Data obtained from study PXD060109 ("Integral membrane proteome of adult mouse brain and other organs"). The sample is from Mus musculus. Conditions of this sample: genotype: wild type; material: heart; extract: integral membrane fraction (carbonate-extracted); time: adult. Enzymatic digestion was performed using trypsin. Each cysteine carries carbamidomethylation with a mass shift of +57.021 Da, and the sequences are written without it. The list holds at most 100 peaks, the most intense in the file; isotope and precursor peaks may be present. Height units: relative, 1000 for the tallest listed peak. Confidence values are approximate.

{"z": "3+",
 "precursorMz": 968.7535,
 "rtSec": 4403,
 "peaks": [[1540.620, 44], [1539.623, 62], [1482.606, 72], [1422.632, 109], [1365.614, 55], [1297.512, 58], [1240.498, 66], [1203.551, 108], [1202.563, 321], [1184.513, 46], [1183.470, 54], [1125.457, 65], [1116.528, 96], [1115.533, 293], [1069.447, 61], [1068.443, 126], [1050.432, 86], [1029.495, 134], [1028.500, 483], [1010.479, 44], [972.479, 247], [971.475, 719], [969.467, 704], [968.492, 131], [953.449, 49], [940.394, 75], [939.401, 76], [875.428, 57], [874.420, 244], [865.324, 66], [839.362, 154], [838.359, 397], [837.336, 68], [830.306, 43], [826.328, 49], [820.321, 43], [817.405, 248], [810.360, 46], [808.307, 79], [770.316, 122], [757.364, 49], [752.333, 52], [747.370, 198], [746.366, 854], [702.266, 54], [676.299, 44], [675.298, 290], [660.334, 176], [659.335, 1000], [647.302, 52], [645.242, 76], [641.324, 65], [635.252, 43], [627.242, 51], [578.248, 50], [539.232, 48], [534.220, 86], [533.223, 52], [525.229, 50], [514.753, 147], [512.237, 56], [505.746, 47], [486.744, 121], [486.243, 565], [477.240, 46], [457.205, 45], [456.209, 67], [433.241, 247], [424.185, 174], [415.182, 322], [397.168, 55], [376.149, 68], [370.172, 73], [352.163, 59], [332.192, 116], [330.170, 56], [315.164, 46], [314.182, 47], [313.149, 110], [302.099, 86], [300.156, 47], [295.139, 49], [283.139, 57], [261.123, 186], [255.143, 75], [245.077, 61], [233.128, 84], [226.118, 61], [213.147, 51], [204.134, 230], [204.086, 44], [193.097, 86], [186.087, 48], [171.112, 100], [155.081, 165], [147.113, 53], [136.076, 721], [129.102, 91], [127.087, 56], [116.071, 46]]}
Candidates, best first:
  LGEDPYYTEN(deam)GGGQGYSSGPGASPETQGK	98%
Modified residues: deamidation on N10; Monoisotopic mass: 2903.2370 Da; Mass error: +0.6 ppm; Intensity explained: 81%; Protein's organism: Mus musculus
Assignments: 127.087 is internal-GP-CO, 129.102 is y1-H2O, 136.076 is Imm-Y, 147.113 is y1, 155.081 is internal-GP, 171.112 is b2, 186.087 is internal-GQ, 204.134 is y2, 226.118 is internal-PGA, 233.128 is internal-PY-CO, 245.077 is internal-ED, 261.123 is internal-PY, 283.139 is internal-GPGA, 300.156 is b3, 302.099 is internal-GED, 313.149 is internal-PGAS, 314.182 is y3-H2O, 315.164 is y3-NH3, 330.170 is y6++, 332.192 is y3, 376.149 is internal-DPY, 397.168 is b4-H2O, 415.182 is b4, 424.185 is internal-PYY, 433.241 is y4, 456.209 is internal-PETQ, 477.240 is y10-H2O++, 486.243 is y10++, 486.744 is y10++ M+1, 505.746 is y11-H2O++, 512.237 is b5, 514.753 is y11++, 525.229 is internal-PYYT, 641.324 is y6-H2O, 647.302 is a6, 659.335 is y6, 660.334 is y6 M+1, 675.298 is b6, 676.299 is b6 M+1, 746.366 is y7, 747.370 is y7 M+1, 810.360 is a7, 817.405 is y8, 838.359 is b7, 839.362 is b7 M+1, 874.420 is y9, 875.428 is y9 M+1, 939.401 is b8, 971.475 is y10, 972.479 is y10 M+1, 1010.479 is y11-H2O, 1028.500 is y11, 1029.495 is y11 M+1, 1050.432 is b9-H2O, 1068.443 is b9, 1069.447 is b9 M+1, 1115.533 is y12, 1116.528 is y12 M+1, 1183.470 is b10, 1202.563 is y13, 1240.498 is b11, 1297.512 is b12, 1365.614 is y14, 1422.632 is y15, 1482.606 is b14, 1539.623 is b15, 1540.620 is b15 M+1